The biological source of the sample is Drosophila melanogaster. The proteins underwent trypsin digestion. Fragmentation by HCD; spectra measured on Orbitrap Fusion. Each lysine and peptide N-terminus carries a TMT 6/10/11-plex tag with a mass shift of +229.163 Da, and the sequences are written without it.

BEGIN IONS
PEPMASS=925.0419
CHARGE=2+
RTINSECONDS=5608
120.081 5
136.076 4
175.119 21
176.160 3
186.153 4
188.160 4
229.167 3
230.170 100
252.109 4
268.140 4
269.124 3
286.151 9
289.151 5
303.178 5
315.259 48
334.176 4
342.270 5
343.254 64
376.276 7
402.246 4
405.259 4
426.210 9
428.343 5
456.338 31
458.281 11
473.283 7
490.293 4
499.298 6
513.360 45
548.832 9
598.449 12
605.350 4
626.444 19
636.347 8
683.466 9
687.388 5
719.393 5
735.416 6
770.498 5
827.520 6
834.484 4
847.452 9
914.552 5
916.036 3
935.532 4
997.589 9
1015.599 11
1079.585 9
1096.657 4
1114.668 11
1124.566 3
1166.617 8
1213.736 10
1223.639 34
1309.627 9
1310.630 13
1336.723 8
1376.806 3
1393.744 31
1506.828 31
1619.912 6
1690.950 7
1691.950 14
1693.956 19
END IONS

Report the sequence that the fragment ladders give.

The precursor at m/z 925.0419 with charge 2+ has a neutral mass of 1848.069 Da.

The y ions, taken from the C-terminus, build up from water plus a proton (19.018):
y1 175.119: +156.101 = R
y2 303.178: +128.059 = Q
y3 402.246: +99.068 = V
y4 473.283: +71.037 = A
y5 636.347: +163.064 = Y
y6 735.416: +99.069 = V
y7 834.484: +99.068 = V
y8 935.532: +101.048 = T
y10 1079.585: +144.053 = a gap that could be G + S
y11 1166.617: +87.032 = S
y12 1223.639: +57.022 = G
y13 1336.723: +113.084 = L/I
y14 1393.744: +57.021 = G
y15 1506.828: +113.084 = L/I
Going from the last y ion to the whole peptide (MH+): 342.25 = L/I with the terminal +229.16

b ladder as read from the N-terminus, with a proton (1.007) as the base:
b1 343.254: +342.247 = L/I with the terminal +229.16
b2 456.338: +113.084 = L/I
b3 513.360: +57.022 = G
b4 626.444: +113.084 = L/I
b5 683.466: +57.022 = G
b6 770.498: +87.032 = S
b7 827.520: +57.022 = G
b8 914.552: +87.032 = S
b9 1015.599: +101.047 = T
b10 1114.668: +99.069 = V
b11 1213.736: +99.068 = V
b12 1376.806: +163.070 = Y

The matching sequence is ILGIGSGSTVVYAVQR, which has a calculated mass of 1848.067 Da. Caveat: nothing in these steps tells L from I.

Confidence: high, 99%
Labelled peaks: 136.076 immonium Y, 175.119 y1, 230.170 tag ion, 286.151 y2-NH3, 303.178 y2, 315.259 a1, 334.176 int VYA, 343.254 b1, 402.246 y3, 428.343 a2, 456.338 b2, 473.283 y4, 513.360 b3, 598.449 a4, 626.444 b4, 636.347 y5, 683.466 b5, 735.416 y6, 770.498 b6, 827.520 b7, 834.484 y7, 914.552 b8, 916.036 prec-H2O++, 935.532 y8, 997.589 b9-H2O, 1015.599 b9, 1079.585 y10, 1096.657 b10-H2O, 1114.668 b10, 1166.617 y11, 1213.736 b11, 1223.639 y12, 1336.723 y13, 1376.806 b12, 1393.744 y14, 1506.828 y15